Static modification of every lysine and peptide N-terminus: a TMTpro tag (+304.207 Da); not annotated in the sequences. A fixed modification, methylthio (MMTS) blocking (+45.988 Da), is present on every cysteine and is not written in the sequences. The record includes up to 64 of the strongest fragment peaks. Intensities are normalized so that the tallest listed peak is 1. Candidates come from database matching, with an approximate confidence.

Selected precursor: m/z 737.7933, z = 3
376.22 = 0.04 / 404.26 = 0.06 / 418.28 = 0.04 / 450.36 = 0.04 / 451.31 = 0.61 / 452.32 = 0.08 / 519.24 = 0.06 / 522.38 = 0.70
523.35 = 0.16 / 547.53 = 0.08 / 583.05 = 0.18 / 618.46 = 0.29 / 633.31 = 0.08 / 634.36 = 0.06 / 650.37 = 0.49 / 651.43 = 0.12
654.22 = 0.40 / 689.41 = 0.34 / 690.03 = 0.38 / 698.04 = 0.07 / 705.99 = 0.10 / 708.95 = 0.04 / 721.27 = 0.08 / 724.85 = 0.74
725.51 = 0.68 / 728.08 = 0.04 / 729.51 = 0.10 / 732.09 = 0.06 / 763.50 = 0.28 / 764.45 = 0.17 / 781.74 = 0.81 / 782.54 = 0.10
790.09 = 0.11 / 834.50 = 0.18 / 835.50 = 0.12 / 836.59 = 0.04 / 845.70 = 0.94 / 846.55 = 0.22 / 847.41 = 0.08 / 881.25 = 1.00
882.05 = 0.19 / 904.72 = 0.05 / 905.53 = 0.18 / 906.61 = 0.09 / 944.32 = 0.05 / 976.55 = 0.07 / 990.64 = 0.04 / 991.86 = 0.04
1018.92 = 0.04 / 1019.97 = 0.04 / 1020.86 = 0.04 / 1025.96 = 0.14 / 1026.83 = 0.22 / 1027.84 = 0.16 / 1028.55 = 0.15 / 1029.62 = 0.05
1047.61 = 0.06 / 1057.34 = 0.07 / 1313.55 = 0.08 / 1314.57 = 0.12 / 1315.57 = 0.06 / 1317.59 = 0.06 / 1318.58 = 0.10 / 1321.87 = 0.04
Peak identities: 376.22 [a1], 404.26 [b1], 451.31 [y1], 452.32 [y1 13C], 519.24 [b2], 522.38 [y2], 523.35 [y2 13C], 547.53 [b5++], 583.05 [b6++], 618.46 [b7++], 633.31 [y3-NH3], 650.37 [y3], 651.43 [y3 13C], 654.22 [b8++], 689.41 [b9++], 724.85 [b10++], 763.50 [y4], 764.45 [y4 13C], 781.74 [b11++], 834.50 [y5], 835.50 [y5 13C], 845.70 [b12++], 881.25 [b13++], 904.72 [y13++], 905.53 [y6], 906.61 [y6 13C], 976.55 [y7], 1047.61 [y8]
Candidate: VDKAAAAAAALQAK - 99%
Mods: only the fixed ones
Chemical formula: C80[13C]21H174N20[15N]6O27
Monoisotopic mass: 2210.3568 Da
Error: +0.6 ppm
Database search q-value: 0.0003
Protein match: Large ribosomal subunit protein uL4 (RPL4, P36578)

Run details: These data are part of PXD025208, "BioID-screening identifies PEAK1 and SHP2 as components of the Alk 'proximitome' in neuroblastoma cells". The analysed material came from Homo sapiens. Recorded for this sample: strain: neuroblastoma cell line expressing inducible ALK-BirA*; material: cells; extract: streptavidin pull-down of biotinylated proteins. Enzyme: trypsin. Fragmentation was carried out by CID, with Orbitrap Fusion Lumos as the instrument. MS2 resolution: low (0.5 m/z tolerance).